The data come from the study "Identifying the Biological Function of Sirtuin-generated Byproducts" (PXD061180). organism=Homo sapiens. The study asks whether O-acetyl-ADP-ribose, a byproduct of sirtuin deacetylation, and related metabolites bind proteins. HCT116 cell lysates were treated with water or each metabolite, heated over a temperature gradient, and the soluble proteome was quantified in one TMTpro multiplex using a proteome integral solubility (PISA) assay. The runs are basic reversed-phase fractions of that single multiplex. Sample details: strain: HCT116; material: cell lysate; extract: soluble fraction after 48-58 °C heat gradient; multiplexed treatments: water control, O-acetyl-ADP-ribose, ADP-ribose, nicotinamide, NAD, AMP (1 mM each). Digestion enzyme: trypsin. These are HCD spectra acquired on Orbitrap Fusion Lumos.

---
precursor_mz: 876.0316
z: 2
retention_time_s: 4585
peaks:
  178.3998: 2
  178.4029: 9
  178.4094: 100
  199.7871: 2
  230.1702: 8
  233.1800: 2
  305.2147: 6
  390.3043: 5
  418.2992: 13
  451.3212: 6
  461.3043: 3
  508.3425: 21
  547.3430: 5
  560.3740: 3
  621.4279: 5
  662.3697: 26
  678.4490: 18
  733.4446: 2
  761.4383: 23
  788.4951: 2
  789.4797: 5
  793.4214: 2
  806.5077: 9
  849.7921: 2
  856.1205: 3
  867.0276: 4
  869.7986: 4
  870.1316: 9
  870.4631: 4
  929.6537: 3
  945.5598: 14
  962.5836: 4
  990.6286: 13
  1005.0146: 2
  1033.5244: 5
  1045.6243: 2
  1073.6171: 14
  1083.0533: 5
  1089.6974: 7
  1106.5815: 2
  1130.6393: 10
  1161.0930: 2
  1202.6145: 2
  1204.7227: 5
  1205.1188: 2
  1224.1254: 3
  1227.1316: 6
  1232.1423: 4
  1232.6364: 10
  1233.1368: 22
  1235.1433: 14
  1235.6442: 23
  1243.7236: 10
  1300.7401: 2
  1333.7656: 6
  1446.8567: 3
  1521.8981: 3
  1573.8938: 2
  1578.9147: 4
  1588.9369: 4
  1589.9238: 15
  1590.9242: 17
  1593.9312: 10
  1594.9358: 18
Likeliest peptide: (tmtpro)-IEDVIAQGIGK(tmtpro)
Match probability: 99%
Mods: a TMTpro tag on the N-terminus and a TMTpro tag on K11
Elemental formula: C66[13C]14H137N15[15N]4O23
Explained intensity: 41%
Protein's organism: Homo sapiens
Measured neutral mass: 1750.049 Da
Annotated peaks: 305.21 intact tag, 390.30 a1, 418.30 b1, 451.32 y1, 508.34 y2, 547.34 b2, 621.43 y3, 662.37 b3, 678.45 y4, 733.44 a4, 761.44 b4, 789.48 y5-17, 806.51 y5, 867.03 prec-18^2, 945.56 b6, 990.63 y7, 1045.62 a7, 1073.62 b7, 1089.70 y8, 1130.64 b8, 1204.72 y9, 1243.72 b9, 1300.74 b10, 1333.77 y10